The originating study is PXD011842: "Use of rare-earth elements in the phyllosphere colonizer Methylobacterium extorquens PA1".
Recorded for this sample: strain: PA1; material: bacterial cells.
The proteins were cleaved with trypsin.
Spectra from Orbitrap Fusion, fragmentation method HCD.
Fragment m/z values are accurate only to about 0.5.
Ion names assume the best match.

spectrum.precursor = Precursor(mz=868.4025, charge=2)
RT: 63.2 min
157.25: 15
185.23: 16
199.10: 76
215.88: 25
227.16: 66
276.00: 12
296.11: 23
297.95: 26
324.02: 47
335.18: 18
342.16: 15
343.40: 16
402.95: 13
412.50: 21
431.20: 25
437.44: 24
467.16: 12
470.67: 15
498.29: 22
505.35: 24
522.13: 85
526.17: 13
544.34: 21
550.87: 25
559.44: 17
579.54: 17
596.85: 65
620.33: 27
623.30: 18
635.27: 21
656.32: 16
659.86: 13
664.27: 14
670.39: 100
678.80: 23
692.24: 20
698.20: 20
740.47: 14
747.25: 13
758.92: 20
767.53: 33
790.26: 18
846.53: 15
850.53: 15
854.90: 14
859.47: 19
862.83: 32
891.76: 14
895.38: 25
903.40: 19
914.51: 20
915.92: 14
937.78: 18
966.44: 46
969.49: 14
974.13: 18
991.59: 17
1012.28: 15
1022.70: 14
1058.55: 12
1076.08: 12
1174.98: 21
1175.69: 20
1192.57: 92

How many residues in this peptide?
15 amino acid residues.

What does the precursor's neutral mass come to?
M = (m/z − 1.00728) × 2 = 1734.790 Da.

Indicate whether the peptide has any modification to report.
Yes. Present: carbamidomethylation on C14.

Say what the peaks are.
335.18 y2, 505.35 y4, 620.33 y5, 767.53 y6, 895.38 y7, 966.44 y8, 1192.57 y10, 596.85 y10^2+, 227.16 b2, 342.16 b3, 544.34 b5, 969.49 b9, 623.30 b6-H2O, 199.10 a2, 859.47 parent-H2O^2+

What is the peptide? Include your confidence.
ILDSDPEAQFDAVC[Carbamidomethyl]R (very strong, 99%)